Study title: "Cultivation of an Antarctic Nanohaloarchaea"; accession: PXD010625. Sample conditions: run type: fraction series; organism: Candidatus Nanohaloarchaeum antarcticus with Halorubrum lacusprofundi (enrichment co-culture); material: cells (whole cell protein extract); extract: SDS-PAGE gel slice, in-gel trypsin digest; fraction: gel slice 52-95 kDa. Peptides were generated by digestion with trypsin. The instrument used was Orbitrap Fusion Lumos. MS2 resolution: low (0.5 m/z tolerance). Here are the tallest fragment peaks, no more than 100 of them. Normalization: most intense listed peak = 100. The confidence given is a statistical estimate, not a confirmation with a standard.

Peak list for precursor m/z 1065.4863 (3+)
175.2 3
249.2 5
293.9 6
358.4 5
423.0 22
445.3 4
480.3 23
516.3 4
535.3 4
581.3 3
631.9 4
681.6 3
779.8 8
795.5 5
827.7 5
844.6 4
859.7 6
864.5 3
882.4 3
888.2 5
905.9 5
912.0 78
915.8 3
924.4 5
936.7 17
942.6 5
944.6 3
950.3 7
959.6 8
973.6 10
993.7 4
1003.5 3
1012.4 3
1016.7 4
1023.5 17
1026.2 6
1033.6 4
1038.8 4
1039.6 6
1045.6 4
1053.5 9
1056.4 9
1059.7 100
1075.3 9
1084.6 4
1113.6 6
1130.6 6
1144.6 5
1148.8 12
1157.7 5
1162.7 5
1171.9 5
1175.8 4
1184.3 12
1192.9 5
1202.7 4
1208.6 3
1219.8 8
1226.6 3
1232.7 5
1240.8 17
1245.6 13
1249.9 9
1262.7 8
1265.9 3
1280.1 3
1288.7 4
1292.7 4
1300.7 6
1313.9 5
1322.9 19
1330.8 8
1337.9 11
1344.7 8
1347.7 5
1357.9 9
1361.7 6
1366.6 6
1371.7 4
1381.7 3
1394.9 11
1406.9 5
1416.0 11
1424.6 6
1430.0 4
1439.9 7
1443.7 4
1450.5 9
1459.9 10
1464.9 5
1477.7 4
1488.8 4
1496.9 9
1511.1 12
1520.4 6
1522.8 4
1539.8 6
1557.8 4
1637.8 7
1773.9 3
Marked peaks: 175.2 (y1 +R); 844.6 (y7); 423.0 (y7^2); 959.6 (y8 +D); 480.3 (y8^2); 1262.7 (y11 +TSD); 1557.8 (y14 +PVV); 1249.9 (y21^2); 1366.6 (y23^2 +AY); 1459.9 (y25^2 +AD); 973.6 (y25^3); 882.4 (b8); 1477.7 (b12); 1637.8 (b13 +C[Carbamidomethyl]); 1511.1 (b26^2); 1056.4 (y9-H2O); 1245.6 (y11-NH3); 1344.7 (y12-NH3); 1012.4 (b9-NH3); 249.2 (a2); 1240.8 (b21^2 or y21-H2O^2); 1357.9 (y23-H2O^2 or y23-NH3^2); 1059.7 (precursor-H2O^3)
Ranking:
- EFADAYNAFYREC[Carbamidomethyl]PVVTSDDEELRAAR 99%
Mods: carbamidomethylation on C13 | Formula: C138H204N38O48S | Matched intensity: 36% | Backbone bonds with an ion: 10 of 26 | Neutral mass: 3193.437 Da | Order not fixed by the main ion series: E1-F2, A3-D4, A5-Y6, N7-A8, F9-E12, P14-V16, T17-D19, E21-A26